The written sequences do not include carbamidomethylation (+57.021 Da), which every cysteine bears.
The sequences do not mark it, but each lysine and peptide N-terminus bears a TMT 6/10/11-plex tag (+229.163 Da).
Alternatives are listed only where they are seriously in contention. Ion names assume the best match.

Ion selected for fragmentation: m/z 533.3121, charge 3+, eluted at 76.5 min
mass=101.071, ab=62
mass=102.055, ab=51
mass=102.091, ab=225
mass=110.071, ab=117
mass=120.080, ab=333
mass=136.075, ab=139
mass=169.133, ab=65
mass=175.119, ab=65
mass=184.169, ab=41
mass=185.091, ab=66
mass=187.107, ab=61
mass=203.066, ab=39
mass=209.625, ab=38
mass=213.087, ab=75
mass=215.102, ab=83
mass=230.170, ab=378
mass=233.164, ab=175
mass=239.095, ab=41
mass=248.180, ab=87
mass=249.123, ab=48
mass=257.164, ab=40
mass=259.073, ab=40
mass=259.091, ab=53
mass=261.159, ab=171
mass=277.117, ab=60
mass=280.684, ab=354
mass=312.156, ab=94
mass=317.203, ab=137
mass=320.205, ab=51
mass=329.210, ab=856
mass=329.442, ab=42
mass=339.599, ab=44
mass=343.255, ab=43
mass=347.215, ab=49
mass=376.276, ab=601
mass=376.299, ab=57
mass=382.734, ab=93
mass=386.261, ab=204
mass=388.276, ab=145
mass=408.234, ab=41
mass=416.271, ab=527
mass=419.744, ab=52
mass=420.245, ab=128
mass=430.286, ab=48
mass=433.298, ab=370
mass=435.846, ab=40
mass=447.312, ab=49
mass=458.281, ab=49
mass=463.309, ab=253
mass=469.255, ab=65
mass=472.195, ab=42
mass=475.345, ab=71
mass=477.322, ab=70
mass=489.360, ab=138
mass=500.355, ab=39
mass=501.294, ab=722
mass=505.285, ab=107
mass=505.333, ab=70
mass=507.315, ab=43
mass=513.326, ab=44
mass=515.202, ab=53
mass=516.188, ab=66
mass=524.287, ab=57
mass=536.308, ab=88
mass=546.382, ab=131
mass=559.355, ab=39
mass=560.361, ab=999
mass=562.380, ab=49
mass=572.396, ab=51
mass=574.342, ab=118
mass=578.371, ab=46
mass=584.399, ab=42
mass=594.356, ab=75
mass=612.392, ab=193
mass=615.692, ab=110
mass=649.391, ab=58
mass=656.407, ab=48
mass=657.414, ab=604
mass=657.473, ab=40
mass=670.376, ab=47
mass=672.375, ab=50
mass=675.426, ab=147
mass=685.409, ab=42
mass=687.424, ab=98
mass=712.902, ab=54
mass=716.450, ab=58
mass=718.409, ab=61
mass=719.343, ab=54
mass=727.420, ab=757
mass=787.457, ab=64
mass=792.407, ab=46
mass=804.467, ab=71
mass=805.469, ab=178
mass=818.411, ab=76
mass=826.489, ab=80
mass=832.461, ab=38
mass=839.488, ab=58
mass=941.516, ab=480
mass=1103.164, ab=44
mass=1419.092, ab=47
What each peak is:
376.276  y(1) +K
463.309  y(2) +S
560.361  y(3) +P
280.684  y(3)++
657.414  y(4) +P
329.210  y(4)++
317.203  b(1) +S
416.271  b(2) +V
513.326  b(3) +P
612.392  b(4) +V
727.420  b(5) +D
826.489  b(6) +V
941.516  b(7) +D
320.205  y(4)-H2O++
388.276  a(2)
584.399  a(4)
185.091  int(PS)
187.107  int(VD-CO)
213.087  int(DP)
215.102  int(VD)
312.156  int(PVD)
230.170  whole tag
Plausible peptides:
- SVPVDVDPPSK: 0.99
Chemical formula: C66[13C]8H122N14[15N]2O22
Calculated mass: 1596.9129 Da
Bonds covered: 10 of 10
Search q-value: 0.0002

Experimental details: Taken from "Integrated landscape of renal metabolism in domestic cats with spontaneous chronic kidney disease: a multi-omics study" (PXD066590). Sampled organism(s): Felis catus. Sample conditions: material: kidney cortex. The sample was digested using trypsin. Note that the instrument was Orbitrap Fusion Lumos.